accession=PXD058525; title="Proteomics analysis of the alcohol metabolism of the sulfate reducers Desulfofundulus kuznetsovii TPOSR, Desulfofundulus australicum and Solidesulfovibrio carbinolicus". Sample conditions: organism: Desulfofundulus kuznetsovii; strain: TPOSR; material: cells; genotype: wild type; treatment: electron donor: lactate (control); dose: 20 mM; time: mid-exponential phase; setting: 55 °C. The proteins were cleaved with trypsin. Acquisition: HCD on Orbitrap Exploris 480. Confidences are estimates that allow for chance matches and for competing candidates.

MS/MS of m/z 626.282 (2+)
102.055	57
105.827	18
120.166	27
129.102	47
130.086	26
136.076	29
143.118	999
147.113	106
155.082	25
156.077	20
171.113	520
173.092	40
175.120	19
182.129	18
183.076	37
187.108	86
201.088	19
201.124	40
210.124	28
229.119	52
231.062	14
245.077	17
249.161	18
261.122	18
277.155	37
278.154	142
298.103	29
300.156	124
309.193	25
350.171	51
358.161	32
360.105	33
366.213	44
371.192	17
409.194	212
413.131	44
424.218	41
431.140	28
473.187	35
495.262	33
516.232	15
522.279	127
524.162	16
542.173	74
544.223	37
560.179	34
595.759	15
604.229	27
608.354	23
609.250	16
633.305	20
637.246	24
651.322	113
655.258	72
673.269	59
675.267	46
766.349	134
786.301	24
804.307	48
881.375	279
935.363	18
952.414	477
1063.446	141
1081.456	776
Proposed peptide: AVEADDELMMK
Probability: 0.90
Modified residues: none | Formula: C51H86N12O20S2 | Intensity explained: 80% | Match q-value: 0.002 | Cleavage: one end was not made by the enzyme
Marked peaks:
102.055,imm(E)
129.102,y1-H2O
130.086,y1-NH3
143.118,a2
147.113,y1
171.113,b2
173.092,internal EA-CO
183.076,internal EA-H2O
201.088,internal EA
201.124,internal VE-CO
229.119,internal VE
231.062,internal DD
245.077,internal DE
278.154,y2
300.156,b3
358.161,internal DEL
360.105,internal DDE
371.192,b4
409.194,y3
431.140,internal EADD
473.187,internal DDEL
522.279,y4
633.305,y5-H2O
651.322,y5
766.349,y6
881.375,y7
952.414,y8
1063.446,y9-H2O
1081.456,y9